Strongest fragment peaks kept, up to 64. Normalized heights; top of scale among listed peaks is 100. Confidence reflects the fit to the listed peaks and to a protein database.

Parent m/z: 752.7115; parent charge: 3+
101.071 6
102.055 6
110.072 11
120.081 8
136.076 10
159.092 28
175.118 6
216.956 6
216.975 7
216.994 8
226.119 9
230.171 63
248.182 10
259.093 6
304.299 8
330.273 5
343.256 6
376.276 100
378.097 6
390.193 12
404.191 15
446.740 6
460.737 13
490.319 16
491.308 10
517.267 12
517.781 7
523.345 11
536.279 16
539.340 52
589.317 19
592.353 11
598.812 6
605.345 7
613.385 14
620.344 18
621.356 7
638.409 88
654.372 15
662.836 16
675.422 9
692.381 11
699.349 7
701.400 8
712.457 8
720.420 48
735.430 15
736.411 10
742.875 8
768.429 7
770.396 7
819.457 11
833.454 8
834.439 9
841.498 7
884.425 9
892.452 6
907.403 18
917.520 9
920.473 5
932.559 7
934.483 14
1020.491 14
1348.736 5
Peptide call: [+229.1629]-AALQVEEESWNAYPYTR
Confidence in the match: fairly confident, 90%
Theoretical neutral mass: 2255.1062 Da
Mass error: +2.9 ppm
Intensity explained: 20%
Bond coverage: 8 of 16
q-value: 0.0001
Protein match: Membrane-associated phosphatidylinositol transfer protein 1 (Pitpnm1, Q5U2N3)
Neutral mass: 2255.113 Da
Interpreted peaks:
101.071 6 imm. Q
102.055 6 imm. E
110.072 11 n/a
120.081 8 n/a
136.076 10 imm. Y
159.092 28 imm. W
175.118 6 y1
216.956 6 n/a
216.975 7 n/a
216.994 8 n/a
226.119 9 n/a
230.171 63 whole tag
248.182 10 n/a
259.093 6 n/a
304.299 8 n/a
330.273 5 n/a
343.256 6 n/a
376.276 100 n/a
378.097 6 n/a
390.193 12 n/a
404.191 15 n/a
446.740 6 n/a
460.737 13 n/a
490.319 16 n/a
491.308 10 n/a
517.267 12 n/a
517.781 7 n/a
523.345 11 n/a
536.279 16 y4
539.340 52 n/a
589.317 19 n/a
592.353 11 n/a
598.812 6 n/a
605.345 7 n/a
613.385 14 b4
620.344 18 n/a
621.356 7 n/a
638.409 88 n/a
654.372 15 n/a
662.836 16 n/a
675.422 9 n/a
692.381 11 n/a
699.349 7 y5
701.400 8 n/a
712.457 8 b5
720.420 48 n/a
735.430 15 n/a
736.411 10 n/a
742.875 8 n/a
768.429 7 n/a
770.396 7 y6
819.457 11 n/a
833.454 8 n/a
834.439 9 n/a
841.498 7 b6
884.425 9 y7
892.452 6 n/a
907.403 18 n/a
917.520 9 n/a
920.473 5 n/a
932.559 7 n/a
934.483 14 n/a
1020.491 14 n/a
1348.736 5 n/a

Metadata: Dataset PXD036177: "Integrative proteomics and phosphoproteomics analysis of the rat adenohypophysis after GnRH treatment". The biological material was derived from Rattus norvegicus. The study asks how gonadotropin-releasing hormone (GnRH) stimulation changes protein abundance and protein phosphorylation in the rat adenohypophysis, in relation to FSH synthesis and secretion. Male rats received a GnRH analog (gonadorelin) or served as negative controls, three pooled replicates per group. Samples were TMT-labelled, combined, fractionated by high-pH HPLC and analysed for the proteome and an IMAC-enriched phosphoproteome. The sample: material: adenohypophysis; multiplexed conditions: negative control and GnRH (gonadorelin) treated. Digestion protease: trypsin. Instrument: Q Exactive HF (fragmentation by HCD).